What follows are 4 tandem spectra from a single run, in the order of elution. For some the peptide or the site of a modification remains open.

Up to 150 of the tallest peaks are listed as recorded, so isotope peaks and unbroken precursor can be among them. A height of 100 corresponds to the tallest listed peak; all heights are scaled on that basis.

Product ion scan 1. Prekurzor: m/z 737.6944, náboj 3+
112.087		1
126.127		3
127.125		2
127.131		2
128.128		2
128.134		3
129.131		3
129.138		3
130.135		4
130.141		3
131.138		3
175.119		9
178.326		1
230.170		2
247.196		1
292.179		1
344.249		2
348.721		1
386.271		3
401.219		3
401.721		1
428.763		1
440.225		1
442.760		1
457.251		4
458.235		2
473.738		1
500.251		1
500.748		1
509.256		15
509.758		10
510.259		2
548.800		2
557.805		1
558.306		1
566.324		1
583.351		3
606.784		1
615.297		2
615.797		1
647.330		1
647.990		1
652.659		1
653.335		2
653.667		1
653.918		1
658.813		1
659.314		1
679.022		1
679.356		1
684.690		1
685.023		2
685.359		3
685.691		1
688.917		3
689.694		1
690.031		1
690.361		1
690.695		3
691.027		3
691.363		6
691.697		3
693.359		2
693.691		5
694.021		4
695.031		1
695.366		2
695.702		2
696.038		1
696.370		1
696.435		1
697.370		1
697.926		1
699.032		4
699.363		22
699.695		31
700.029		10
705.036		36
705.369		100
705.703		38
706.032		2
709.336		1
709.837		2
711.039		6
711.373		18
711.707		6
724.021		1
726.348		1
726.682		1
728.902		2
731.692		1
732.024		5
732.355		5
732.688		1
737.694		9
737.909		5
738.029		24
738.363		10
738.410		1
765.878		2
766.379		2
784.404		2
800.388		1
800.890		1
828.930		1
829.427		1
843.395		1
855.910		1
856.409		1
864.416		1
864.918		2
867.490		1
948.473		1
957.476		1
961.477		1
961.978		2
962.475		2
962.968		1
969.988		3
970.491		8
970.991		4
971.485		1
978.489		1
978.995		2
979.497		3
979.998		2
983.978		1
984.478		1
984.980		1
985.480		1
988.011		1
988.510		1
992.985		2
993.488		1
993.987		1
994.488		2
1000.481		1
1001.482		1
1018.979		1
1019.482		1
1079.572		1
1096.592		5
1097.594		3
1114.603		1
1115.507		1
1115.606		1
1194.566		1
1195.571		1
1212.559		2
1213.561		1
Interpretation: [TMT6plex]-RQSLTSPDS[Phospho]Q[Deamidated]STRPANR, uncertain / [TMT6plex]-RQSLTSPDS[Phospho]QSTRPAN[Deamidated]R, outside chance
Annotated peaks for the first candidate:
imm(R-NH3): 112.087
reporter: 126.127
reporter: 127.125
reporter: 127.131
reporter: 128.128
reporter: 128.134
reporter: 129.131
reporter: 129.138
reporter: 130.135
reporter: 130.141
reporter: 131.138
y1: 175.119
tag ion: 230.170
b3-H2O 2+: 292.179
b4-H2O 2+: 348.721
b1: 386.271
y7 2+: 401.219
y7 2+ isotope: 401.721
y4-NH3: 440.225
b6-H2O 2+: 442.760
y4: 457.251
y9-H3PO4 2+: 500.251
y9-H3PO4 2+ isotope: 500.748
b8-H2O 2+: 548.800
b8 2+: 557.805
b8 2+ isotope: 558.306
b3-H2O: 583.351
b4-H2O: 696.435
y6-NH3: 697.370
precursor-H3PO4 3+: 705.036
precursor-H2O 3+: 731.692
precursor-NH3 3+: 732.024
precursor-NH3 3+ isotope: 732.355
precursor-NH3 3+ 2nd isotope: 732.688
precursor 3+: 737.694
y7-NH3: 784.404
y15-H3PO4 2+: 800.388
y15-H3PO4 2+ isotope: 800.890
b13-H3PO4 2+: 828.930
b13-H3PO4 2+ isotope: 829.427
y16-H3PO4 2+: 864.416
b16-H3PO4 2+: 969.988
b16 2+: 1018.979
b16 2+ isotope: 1019.482
b8-H2O: 1096.592
b8-H2O isotope: 1097.594
b8: 1114.603
b8 isotope: 1115.606

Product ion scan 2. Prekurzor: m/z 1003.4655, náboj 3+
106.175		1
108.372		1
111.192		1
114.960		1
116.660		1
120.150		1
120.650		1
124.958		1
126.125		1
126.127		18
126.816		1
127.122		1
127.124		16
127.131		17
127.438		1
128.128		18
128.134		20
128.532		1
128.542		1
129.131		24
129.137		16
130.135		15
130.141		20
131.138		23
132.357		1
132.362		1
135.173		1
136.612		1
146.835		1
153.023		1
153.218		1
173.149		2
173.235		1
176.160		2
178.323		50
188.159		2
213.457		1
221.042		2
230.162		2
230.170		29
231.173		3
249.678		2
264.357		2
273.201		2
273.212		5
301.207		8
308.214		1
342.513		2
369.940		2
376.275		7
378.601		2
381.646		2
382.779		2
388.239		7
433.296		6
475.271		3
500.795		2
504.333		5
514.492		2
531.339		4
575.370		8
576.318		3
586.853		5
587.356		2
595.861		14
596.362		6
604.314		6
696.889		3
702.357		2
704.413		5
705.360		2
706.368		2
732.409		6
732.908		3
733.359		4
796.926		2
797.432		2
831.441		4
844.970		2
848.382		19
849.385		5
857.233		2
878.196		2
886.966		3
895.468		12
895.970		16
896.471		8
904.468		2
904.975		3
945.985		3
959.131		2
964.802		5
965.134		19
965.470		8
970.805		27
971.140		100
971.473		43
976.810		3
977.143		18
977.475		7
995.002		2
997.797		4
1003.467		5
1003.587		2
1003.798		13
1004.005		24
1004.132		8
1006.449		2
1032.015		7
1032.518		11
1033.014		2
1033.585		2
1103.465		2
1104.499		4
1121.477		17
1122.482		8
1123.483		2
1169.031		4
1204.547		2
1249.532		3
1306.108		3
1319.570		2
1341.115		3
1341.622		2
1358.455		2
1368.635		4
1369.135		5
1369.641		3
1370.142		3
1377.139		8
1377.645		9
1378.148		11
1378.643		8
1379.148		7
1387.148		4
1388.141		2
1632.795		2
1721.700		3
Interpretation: [TMT6plex]-ASSEEDGT[Phospho]N[Deamidated]GASEASDEK[TMT6plex]EAAGK[TMT6plex], uncertain / [TMT6plex]-ASSEEDGTNGAS[Phospho]EASDEK[TMT6plex]EAAGK[TMT6plex] with an M+1 precursor, outside chance
Protein's organism: Mus musculus
Annotated peaks for the first candidate:
reporter: 126.125
reporter: 126.127
reporter: 127.122
reporter: 127.124
reporter: 127.131
reporter: 128.128
reporter: 128.134
reporter: 129.131
reporter: 129.137
reporter: 130.135
reporter: 130.141
reporter: 131.138
tag ion: 230.170
tag ion isotope: 231.173
a1: 273.212
b1: 301.207
y1: 376.275
b2: 388.239
y2: 433.296
b3: 475.271
y3: 504.333
y6 2+: 531.339
y4: 575.370
a4: 576.318
y7-H2O 2+: 586.853
y7-H2O 2+ isotope: 587.356
y7 2+: 595.861
y7 2+ isotope: 596.362
b4: 604.314
y9 2+: 696.889
y5: 704.413
a5: 705.360
a5 isotope: 706.368
y10 2+: 732.409
y10 2+ isotope: 732.908
b5: 733.359
y11 2+: 796.926
y11 2+ isotope: 797.432
y12-H2O 2+: 831.441
b6: 848.382
b6 isotope: 849.385
y14-H2O 2+: 895.468
y14-H2O 2+ isotope: 895.970
y14-H2O 2+ 2nd isotope: 896.471
y14 2+: 904.468
y14 2+ isotope: 904.975
precursor-H3PO4 3+: 970.805
precursor-NH3 3+: 997.797
precursor 3+: 1003.467
precursor 3+ isotope: 1003.798
precursor 3+ 2nd isotope: 1004.132
y17-H3PO4 2+: 1032.015
y17-H3PO4 2+ isotope: 1032.518
y17-H3PO4 2+ 2nd isotope: 1033.014
b9-H3PO4: 1103.465

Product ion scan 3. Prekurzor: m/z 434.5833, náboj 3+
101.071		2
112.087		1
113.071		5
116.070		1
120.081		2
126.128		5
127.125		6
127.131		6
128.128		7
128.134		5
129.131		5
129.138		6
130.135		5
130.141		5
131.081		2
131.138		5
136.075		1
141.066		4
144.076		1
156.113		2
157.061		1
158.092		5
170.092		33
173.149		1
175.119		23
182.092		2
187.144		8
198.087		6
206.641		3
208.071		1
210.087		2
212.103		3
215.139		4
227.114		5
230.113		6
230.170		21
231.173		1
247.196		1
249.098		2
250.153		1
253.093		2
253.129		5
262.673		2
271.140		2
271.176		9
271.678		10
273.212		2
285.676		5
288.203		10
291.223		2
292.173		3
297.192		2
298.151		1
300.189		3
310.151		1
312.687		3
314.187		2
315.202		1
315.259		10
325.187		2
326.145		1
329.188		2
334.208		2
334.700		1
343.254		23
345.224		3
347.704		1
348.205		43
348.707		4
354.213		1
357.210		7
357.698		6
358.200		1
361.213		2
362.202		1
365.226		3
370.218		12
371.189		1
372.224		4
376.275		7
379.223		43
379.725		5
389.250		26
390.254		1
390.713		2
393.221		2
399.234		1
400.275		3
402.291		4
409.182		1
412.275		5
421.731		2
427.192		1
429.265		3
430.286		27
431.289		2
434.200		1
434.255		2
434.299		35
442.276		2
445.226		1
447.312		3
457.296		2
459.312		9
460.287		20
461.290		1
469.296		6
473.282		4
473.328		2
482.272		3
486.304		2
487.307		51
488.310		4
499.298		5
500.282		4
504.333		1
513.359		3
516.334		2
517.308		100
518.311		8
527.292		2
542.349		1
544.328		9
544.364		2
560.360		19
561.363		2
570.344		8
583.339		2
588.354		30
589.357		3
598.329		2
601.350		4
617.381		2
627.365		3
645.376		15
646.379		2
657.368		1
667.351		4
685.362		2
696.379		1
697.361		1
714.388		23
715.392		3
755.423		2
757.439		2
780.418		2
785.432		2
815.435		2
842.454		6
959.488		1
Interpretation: [TMT6plex]-LSGTGS[Dehydrated]AGATIR, favoured / [TMT6plex]-LSGT[Dehydrated]GSAGATIR, outside chance
Annotated peaks for the first candidate:
imm(R-NH3): 112.087
internal S[Dehydrated]A-CO: 113.071
reporter: 126.128
reporter: 127.125
reporter: 127.131
reporter: 128.128
reporter: 128.134
reporter: 129.131
reporter: 129.138
reporter: 130.135
reporter: 130.141
reporter: 131.138
internal S[Dehydrated]A: 141.066
y1-NH3: 158.092
y1: 175.119
internal TI-CO: 187.144
internal GS[Dehydrated]A: 198.087
internal GAT-H2O: 212.103
internal TI: 215.139
internal GAT: 230.113
tag ion: 230.170
tag ion isotope: 231.173
y5-H2O 2+: 250.153
y2-NH3: 271.176
y2: 288.203
a1: 315.259
y7 2+: 329.188
b1: 343.254
y8 2+: 357.698
y8 2+ isotope: 358.200
y3-NH3: 372.224
y3: 389.250
y3 isotope: 390.254
a2: 402.291
b2-H2O: 412.275
b2: 430.286
b2 isotope: 431.289
y4-H2O: 442.276
a3: 459.312
y4: 460.287
y4 isotope: 461.290
b3-H2O: 469.296
b3: 487.307
b3 isotope: 488.310
y5-H2O: 499.298
y5-NH3: 500.282
y5: 517.308
y5 isotope: 518.311
a4: 560.360
a4 isotope: 561.363
b4-H2O: 570.344
b4: 588.354
b4 isotope: 589.357
a5: 617.381
b5-H2O: 627.365
b5: 645.376
b5 isotope: 646.379
y7: 657.368
y8-NH3: 697.361
a7: 757.439
b7: 785.432
y9: 815.435
b8: 842.454
y11: 959.488

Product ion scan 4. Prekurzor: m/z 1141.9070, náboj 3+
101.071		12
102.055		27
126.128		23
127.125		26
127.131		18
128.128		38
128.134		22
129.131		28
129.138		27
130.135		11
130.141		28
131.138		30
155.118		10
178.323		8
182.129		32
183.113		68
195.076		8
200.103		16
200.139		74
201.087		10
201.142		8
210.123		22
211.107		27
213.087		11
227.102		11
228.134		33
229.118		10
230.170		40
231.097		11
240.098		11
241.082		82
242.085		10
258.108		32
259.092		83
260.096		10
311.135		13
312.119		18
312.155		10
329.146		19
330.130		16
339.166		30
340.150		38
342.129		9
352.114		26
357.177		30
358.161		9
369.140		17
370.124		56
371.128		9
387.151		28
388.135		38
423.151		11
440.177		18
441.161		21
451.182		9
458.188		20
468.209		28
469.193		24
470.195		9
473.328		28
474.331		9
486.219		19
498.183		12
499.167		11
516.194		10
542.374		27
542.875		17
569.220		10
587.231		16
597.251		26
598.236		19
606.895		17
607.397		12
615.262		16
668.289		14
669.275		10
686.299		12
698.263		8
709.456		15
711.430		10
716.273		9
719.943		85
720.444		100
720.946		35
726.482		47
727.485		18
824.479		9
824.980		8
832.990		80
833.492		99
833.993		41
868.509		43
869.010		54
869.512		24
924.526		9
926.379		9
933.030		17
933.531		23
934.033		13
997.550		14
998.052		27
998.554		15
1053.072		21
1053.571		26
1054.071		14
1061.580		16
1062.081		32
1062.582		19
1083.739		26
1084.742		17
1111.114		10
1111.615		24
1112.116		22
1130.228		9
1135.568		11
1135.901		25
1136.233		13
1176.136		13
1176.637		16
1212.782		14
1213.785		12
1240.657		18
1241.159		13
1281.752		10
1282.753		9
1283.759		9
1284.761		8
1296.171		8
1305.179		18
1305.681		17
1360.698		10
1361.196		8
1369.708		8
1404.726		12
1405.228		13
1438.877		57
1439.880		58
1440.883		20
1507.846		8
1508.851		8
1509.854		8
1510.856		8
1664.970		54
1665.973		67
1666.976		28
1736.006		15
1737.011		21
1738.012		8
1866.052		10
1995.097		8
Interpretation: [TMT6plex]-EEEAQEEEVQEEAPEPEEK[TMT6plex]PRPK[TMT6plex], secure
Annotated peaks:
imm(Q): 101.071
imm(E): 102.055
reporter: 126.128
reporter: 127.125
reporter: 127.131
reporter: 128.128
reporter: 128.134
reporter: 129.131
reporter: 129.138
reporter: 130.135
reporter: 130.141
reporter: 131.138
tag ion: 230.170
internal EAQ-H2O: 311.135
internal EEA-H2O: 312.119
internal EAQ: 329.146
internal EEA: 330.130
internal EVQ-H2O: 339.166
internal EEV-H2O: 340.150
internal EVQ: 357.177
internal EEV: 358.161
internal QEE-H2O: 369.140
internal EEE-H2O: 370.124
internal EEE-H2O isotope: 371.128
internal QEE: 387.151
internal EEE: 388.135
internal EEAQ: 458.188
y2: 473.328
y2 isotope: 474.331
internal EEVQ: 486.219
internal QEEE: 516.194
y5 2+: 542.374
y5 2+ isotope: 542.875
y6 2+: 606.895
y6 2+ isotope: 607.397
y4-NH3: 709.456
y8-NH3 2+: 711.430
y8 2+: 719.943
y8 2+ isotope: 720.444
y8 2+ 2nd isotope: 720.946
y4: 726.482
y4 isotope: 727.485
y10-NH3 2+: 824.479
y10-NH3 2+ isotope: 824.980
y10 2+: 832.990
y10 2+ isotope: 833.492
y10 2+ 2nd isotope: 833.993
y11 2+: 868.509
y11 2+ isotope: 869.010
y11 2+ 2nd isotope: 869.512
y12 2+: 933.030
y12 2+ isotope: 933.531
y12 2+ 2nd isotope: 934.033
y13 2+: 997.550
y13 2+ isotope: 998.052
y13 2+ 2nd isotope: 998.554
y14-NH3 2+: 1053.072
y14-NH3 2+ isotope: 1053.571
y14-NH3 2+ 2nd isotope: 1054.071
y14 2+: 1061.580
y14 2+ isotope: 1062.081
y14 2+ 2nd isotope: 1062.582
y5: 1083.739
y5 isotope: 1084.742
y15 2+: 1111.114
y15 2+ isotope: 1111.615
y15 2+ 2nd isotope: 1112.116
y6: 1212.782
y6 isotope: 1213.785
y18-NH3 2+: 1296.171
y8: 1438.877
y8 isotope: 1439.880
y8 2nd isotope: 1440.883
y10: 1664.970
y10 isotope: 1665.973
y10 2nd isotope: 1666.976
y11: 1736.006
y11 isotope: 1737.011
y11 2nd isotope: 1738.012

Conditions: The sample analysed here came from Mus musculus. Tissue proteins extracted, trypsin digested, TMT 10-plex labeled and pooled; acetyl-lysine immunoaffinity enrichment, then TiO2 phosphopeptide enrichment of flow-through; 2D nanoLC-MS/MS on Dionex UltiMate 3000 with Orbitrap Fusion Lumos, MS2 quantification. Sample conditions: strain: C57BL/6J; material: quadriceps muscle; extract: TiO2 phosphopeptide enrichment (acetyl-lysine flow-through); sex: female; mixed groups: young, aged, aged + Corylin, pooled reference. Digestion of the proteins employed trypsin. The mass spectrometer used for acquisition was Orbitrap Fusion Lumos.